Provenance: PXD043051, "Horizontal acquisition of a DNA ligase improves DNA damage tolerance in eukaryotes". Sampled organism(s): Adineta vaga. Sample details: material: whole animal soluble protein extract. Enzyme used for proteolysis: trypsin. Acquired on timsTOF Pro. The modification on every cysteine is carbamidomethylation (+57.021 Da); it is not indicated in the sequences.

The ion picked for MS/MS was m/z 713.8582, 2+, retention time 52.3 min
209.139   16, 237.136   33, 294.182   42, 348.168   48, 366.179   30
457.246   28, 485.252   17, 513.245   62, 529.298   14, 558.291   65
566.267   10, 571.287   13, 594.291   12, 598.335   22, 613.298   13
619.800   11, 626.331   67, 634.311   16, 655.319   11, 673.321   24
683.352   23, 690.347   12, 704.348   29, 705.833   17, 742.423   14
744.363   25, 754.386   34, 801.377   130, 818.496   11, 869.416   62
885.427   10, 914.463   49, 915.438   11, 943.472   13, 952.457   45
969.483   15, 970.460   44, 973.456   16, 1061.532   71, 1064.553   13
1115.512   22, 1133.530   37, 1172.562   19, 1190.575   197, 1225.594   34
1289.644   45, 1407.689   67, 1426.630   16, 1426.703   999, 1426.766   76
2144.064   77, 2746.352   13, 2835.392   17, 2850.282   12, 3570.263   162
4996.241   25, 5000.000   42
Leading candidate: HVEFIGADTYFK (0.99)
PTMs: none
Intensity explained: 74%
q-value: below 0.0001
Protein match: Sulfite oxidase (BJG266_LOCUS36674, A0A816BIY6)
Location: 271-282
Peaks accounted for:
m/z 1426.70: precursor
m/z 1190.58: y10
m/z 801.38: y7
m/z 1061.53: y9
m/z 626.33: b5
m/z 558.29: y4
m/z 513.25: b4
m/z 869.42: b8
m/z 914.46: y8
m/z 348.17: b3-H2O
m/z 1289.64: y11
m/z 952.46: b9-H2O
m/z 970.46: b9
m/z 294.18: y2
m/z 1133.53: b10
m/z 754.39: b7
m/z 237.14: b2
m/z 366.18: b3
m/z 457.25: y3
m/z 744.36: y6
m/z 673.32: y5
m/z 683.35: b6
m/z 598.34: a5
m/z 1115.51: b10-H2O
m/z 1172.56: y10-H2O
m/z 485.25: a4
m/z 209.14: a2